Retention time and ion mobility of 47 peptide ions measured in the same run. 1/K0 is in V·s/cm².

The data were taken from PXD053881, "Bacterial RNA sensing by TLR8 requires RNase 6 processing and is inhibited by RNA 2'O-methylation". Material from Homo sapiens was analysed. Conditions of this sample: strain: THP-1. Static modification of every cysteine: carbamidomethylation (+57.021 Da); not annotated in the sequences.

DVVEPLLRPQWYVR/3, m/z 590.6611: 75.2 min, 1/K0 0.876
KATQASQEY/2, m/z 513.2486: 6.3 min, 1/K0 0.828
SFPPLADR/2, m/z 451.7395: 35.0 min, 1/K0 0.784
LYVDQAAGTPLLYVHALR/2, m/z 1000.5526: 75.7 min, 1/K0 1.208
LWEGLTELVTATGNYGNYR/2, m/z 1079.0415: 87.5 min, 1/K0 1.177
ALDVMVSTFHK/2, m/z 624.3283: 46.9 min, 1/K0 0.951
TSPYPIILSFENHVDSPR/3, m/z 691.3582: 77.4 min, 1/K0 0.964
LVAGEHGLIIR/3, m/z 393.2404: 33.7 min, 1/K0 0.756
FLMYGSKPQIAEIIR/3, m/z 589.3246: 70.0 min, 1/K0 0.863
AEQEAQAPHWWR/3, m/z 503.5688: 36.3 min, 1/K0 0.750
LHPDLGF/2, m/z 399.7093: 49.9 min, 1/K0 0.742
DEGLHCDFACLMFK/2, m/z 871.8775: 76.1 min, 1/K0 1.100
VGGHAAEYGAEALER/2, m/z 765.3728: 25.3 min, 1/K0 1.019
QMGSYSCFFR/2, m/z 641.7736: 57.1 min, 1/K0 0.927
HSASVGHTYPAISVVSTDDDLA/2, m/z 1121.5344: 58.6 min, 1/K0 1.227
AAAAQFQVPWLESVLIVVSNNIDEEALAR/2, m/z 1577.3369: 95.4 min, 1/K0 1.523
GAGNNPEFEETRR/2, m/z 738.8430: 9.8 min, 1/K0 0.981
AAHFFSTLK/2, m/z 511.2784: 28.1 min, 1/K0 0.868
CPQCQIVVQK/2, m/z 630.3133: 17.7 min, 1/K0 0.943
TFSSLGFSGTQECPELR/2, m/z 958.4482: 64.8 min, 1/K0 1.110
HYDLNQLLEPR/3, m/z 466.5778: 59.0 min, 1/K0 0.765
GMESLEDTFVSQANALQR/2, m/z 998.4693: 79.3 min, 1/K0 1.144
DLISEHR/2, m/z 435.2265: 12.0 min, 1/K0 0.777
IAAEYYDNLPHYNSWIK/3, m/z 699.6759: 69.9 min, 1/K0 0.951
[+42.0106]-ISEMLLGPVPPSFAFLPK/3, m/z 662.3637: 87.4 min, 1/K0 0.859
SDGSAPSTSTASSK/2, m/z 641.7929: 4.2 min, 1/K0 0.925
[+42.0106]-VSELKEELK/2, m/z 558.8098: 33.5 min, 1/K0 0.912
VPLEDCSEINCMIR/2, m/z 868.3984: 63.8 min, 1/K0 1.069
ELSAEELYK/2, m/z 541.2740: 38.7 min, 1/K0 0.881
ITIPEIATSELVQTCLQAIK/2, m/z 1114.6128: 89.3 min, 1/K0 1.246
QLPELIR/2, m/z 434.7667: 45.3 min, 1/K0 0.796
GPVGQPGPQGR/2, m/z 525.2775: 8.1 min, 1/K0 0.833
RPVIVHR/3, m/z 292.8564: 2.9 min, 1/K0 0.644
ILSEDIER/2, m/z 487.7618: 25.7 min, 1/K0 0.849
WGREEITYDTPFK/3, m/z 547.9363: 55.1 min, 1/K0 0.809
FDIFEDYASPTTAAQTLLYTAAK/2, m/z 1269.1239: 91.3 min, 1/K0 1.425
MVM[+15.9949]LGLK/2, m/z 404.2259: 36.8 min, 1/K0 0.754
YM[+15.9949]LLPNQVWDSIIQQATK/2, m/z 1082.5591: 91.2 min, 1/K0 1.216
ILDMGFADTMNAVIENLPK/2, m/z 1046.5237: 94.2 min, 1/K0 1.193
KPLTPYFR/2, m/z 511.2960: 26.0 min, 1/K0 0.847
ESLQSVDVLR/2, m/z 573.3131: 47.2 min, 1/K0 0.887
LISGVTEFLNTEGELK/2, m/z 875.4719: 79.5 min, 1/K0 1.098
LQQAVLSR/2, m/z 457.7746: 16.0 min, 1/K0 0.812
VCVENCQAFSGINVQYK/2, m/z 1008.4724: 60.8 min, 1/K0 1.163
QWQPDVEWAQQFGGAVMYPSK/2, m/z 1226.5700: 85.4 min, 1/K0 1.289
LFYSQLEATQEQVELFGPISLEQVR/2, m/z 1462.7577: 90.3 min, 1/K0 1.415
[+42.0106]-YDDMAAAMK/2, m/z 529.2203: 46.4 min, 1/K0 0.892